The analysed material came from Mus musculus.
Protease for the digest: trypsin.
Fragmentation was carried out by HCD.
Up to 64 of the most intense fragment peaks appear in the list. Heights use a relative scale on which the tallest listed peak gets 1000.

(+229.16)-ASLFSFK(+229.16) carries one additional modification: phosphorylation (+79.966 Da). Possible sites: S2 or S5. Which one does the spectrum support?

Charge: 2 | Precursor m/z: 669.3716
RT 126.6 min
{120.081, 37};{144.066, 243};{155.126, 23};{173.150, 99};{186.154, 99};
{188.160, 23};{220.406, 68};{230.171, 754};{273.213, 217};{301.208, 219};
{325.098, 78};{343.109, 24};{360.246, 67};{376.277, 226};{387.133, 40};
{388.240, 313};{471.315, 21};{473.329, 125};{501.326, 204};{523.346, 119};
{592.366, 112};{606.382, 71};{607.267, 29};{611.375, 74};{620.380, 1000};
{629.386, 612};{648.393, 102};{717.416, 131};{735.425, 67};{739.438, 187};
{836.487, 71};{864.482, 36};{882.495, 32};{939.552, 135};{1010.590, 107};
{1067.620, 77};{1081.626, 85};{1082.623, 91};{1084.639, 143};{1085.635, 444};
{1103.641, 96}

The modification resides on S5; written in full, (+229.16)-ASLFS(+79.97)FK(+229.16). Supporting ion data: b2 at 388.240, b3 at 501.326 and b4 at 648.393. Fit: S5, not S2.

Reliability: secure, 99%
Peak annotations:
mz,ion
120.08,Imm-F
230.17,cleaved tag
273.21,a1
301.21,b1
360.25,a2
376.28,y1
388.24,b2
473.33,a3
501.33,b3
523.35,y2
592.37,y3-H3PO4
620.38,parent-H3PO4^2
648.39,b4
717.42,b5-H3PO4
739.44,y4-H3PO4
864.48,b6-H3PO4
939.55,y6-H3PO4